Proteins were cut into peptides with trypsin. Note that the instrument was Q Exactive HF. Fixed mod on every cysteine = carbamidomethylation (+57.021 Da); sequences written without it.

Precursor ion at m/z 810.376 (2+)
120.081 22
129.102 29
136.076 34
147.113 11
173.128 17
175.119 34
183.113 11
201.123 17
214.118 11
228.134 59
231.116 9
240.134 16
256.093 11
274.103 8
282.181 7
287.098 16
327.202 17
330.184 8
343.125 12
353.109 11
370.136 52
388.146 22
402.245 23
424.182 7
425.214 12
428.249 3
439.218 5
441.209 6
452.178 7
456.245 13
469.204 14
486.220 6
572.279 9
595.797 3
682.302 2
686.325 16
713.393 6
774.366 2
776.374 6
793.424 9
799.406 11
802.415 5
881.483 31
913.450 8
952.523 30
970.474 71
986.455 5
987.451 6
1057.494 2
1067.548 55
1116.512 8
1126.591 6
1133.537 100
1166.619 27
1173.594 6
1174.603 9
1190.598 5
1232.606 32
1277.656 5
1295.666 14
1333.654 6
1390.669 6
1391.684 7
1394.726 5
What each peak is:
m/z 120.081: imm F
m/z 136.076: imm Y
m/z 173.128: int TV-CO
m/z 175.119: y1
m/z 183.113: int TV-H2O
m/z 201.123: int TV
m/z 228.134: int NL
m/z 256.093: int DGT-H2O
m/z 274.103: int DGT
m/z 287.098: b3
m/z 370.136: b4-H2O
m/z 388.146: b4
m/z 425.214: y3
m/z 469.204: b5-H2O
m/z 572.279: y4
m/z 686.325: y5
m/z 799.406: y6
m/z 913.450: y7
m/z 970.474: y8
m/z 1116.512: y9-NH3
m/z 1133.537: y9
m/z 1232.606: y10
m/z 1333.654: y11
m/z 1390.669: y12
m/z 1391.684: y12 isotope
Leading candidate: NDGTVYGNLNFSYR
How sure: 99%
PTMs: none
Chemical formula: C71H102N20O24
Intensity explained: 58%
Bonds covered: 11 of 13
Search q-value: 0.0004
Observed mass: 1618.737 Da
Residues whose order the peaks leave open: N1-D2, S12-Y13